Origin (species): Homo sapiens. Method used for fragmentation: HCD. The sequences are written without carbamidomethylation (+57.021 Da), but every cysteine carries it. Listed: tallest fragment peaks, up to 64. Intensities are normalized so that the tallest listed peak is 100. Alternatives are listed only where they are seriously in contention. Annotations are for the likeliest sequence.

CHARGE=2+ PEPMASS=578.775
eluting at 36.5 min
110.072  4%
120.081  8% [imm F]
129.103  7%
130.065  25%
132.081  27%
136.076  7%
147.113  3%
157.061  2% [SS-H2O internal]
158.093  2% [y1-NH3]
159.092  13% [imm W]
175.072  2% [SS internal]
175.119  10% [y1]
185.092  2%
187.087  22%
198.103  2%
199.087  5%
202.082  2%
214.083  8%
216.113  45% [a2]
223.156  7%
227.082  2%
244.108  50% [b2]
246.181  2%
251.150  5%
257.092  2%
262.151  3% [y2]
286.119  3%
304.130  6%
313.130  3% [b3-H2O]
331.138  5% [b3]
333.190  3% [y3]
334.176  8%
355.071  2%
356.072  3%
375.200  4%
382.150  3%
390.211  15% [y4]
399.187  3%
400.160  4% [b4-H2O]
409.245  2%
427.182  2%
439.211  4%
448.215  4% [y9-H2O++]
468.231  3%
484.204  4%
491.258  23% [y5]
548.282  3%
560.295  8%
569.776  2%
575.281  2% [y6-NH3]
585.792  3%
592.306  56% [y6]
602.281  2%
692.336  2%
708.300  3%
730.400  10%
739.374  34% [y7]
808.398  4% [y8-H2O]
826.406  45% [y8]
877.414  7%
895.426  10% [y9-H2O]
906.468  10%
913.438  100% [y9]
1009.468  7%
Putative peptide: GWSSFTTGASR, very strong
Formula: C50H73N15O17 | Bonds covered: 9 of 10 | Protein match: ADP-ribosylation factor GTPase-activating protein 1 (ARFGAP1, Q8N6T3) | Residues: 210-220